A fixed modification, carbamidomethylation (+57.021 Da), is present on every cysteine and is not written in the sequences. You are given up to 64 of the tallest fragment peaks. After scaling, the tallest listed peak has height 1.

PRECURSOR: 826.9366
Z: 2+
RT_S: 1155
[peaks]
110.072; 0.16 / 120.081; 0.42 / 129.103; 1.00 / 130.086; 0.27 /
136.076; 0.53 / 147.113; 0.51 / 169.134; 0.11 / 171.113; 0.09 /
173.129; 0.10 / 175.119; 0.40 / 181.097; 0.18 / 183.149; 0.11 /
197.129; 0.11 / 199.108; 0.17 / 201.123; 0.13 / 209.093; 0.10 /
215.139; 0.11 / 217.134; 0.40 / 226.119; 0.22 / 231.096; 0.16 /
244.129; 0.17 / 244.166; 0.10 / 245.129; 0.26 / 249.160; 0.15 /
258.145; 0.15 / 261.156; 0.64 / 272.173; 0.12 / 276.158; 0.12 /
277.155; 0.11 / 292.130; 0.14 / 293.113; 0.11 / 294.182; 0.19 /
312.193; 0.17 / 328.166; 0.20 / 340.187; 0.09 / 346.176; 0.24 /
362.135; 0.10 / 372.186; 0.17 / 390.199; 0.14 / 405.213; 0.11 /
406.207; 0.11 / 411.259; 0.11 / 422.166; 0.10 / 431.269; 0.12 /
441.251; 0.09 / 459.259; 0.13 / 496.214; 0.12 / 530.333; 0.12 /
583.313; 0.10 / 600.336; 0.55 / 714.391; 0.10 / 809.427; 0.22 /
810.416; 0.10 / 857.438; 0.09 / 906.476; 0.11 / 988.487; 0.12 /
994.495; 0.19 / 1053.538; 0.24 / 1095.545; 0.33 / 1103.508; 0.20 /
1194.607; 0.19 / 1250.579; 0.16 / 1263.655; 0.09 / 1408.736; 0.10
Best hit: FPTLVTHQEPLENK
Conf.: very strong
Alternatives: none
Error: +1.0 ppm; Share of listed intensity explained: 67%; Cleavages seen: 10 of 13
Annotation: {"immonium H": 110.07, "immonium F": 120.08, "y1-H2O": 129.10, "y1-NH3": 130.09, "y1": 147.11, "internal PT-CO": 171.11, "internal VT-CO": 173.13, "internal PT-H2O": 181.10, "internal TL-H2O": 197.13, "internal PT": 199.11, "internal VT": 201.12, "internal TL": 215.14, "a2": 217.13, "y2-NH3": 244.13, "b2": 245.13, "y2": 261.16, "internal PTL-H2O": 294.18, "internal PTL": 312.19, "b3-H2O": 328.17, "internal EPL": 340.19, "b3": 346.18, "y3-H2O": 372.19, "y3": 390.20, "internal PTLV": 411.26, "a4": 431.27, "b4-H2O": 441.25, "b4": 459.26, "internal THQE": 496.21, "y5-NH3": 583.31, "y5": 600.34, "y7": 857.44, "b8-H2O": 906.48, "y8": 994.50, "b9": 1053.54, "y9": 1095.55, "y10": 1194.61, "y12": 1408.74}

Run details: Peptides were produced with trypsin as the protease. Measured on Q Exactive.